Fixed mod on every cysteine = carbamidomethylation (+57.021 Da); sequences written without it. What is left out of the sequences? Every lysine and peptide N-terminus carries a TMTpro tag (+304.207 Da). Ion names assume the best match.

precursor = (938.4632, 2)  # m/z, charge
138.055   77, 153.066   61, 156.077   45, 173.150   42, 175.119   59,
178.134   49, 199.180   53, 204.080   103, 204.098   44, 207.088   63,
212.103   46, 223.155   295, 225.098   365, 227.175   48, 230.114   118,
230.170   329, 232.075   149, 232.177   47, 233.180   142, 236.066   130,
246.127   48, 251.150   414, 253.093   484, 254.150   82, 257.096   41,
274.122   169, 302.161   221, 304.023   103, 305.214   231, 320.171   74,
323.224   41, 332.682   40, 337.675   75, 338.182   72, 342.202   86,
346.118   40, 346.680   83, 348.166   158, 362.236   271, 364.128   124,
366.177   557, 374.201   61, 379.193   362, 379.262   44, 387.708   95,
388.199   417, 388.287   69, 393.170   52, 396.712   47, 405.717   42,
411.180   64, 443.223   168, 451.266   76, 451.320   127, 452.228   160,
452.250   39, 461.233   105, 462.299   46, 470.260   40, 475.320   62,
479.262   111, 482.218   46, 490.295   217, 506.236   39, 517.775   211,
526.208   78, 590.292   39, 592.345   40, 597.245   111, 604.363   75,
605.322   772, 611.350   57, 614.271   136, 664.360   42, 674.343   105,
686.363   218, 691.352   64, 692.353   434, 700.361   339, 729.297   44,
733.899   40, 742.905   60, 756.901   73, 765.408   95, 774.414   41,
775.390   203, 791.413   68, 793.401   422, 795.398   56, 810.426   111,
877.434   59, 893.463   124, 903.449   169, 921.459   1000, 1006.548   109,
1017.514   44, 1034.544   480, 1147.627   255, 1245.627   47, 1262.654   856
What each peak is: 204.098 is y2, 364.128 is y3, 614.271 is y5, 729.297 is y6, 362.236 is b1, 490.295 is b2, 605.322 is b3, 692.353 is b4, 793.401 is b5, 921.459 is b6, 1034.544 is b7, 1147.627 is b8, 1262.654 is b9, 700.361 is b10^2, 756.901 is b11^2, 346.118 is y3-H2O, 597.245 is y5-NH3, 674.343 is b4-H2O, 775.390 is b5-H2O, 903.449 is b6-H2O, 1017.514 is b7-NH3, 1245.627 is b9-NH3, 691.352 is b10-H2O^2, 462.299 is a2, 664.360 is a4, 765.408 is a5, 893.463 is a6, 1006.548 is a7, 199.180 is int LL-CO, 204.080 is int CA-CO, 212.103 is int TQ-H2O, 223.155 is int HL-CO, 225.098 is int DH-CO, 227.175 is int LL, 230.114 is int TQ, 232.075 is int CA, 246.127 is int LC-CO, 251.150 is int HL, 253.093 is int DH, 274.122 is int LC, 342.202 is int LLD, 366.177 is int LDH, 411.180 is int HLC, 470.260 is int QLLD, 479.262 is int LLDH, 482.218 is int HLCA, 526.208 is int DHLC, 305.214 is cleaved tag
Likeliest peptide: GQDSTQLLDHLCAN [very high]
Modifications: only the fixed ones
Matched intensity: 67%
Bond coverage: 12 of 13
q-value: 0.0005
From protein: Dimethylglycine dehydrogenase, mitochondrial (Dmgdh, Q63342)
Termini: one end was not made by the enzyme
Stretches of unproven order: A13-N14

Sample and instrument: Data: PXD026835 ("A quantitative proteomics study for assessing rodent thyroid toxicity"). Species: Rattus norvegicus. Conditions of this sample: strain: Wistar (RjHan:WI), male; material: liver; fraction: 2. Protein cleavage by trypsin. The instrument in this experiment was Q Exactive HF; ions were fragmented by HCD.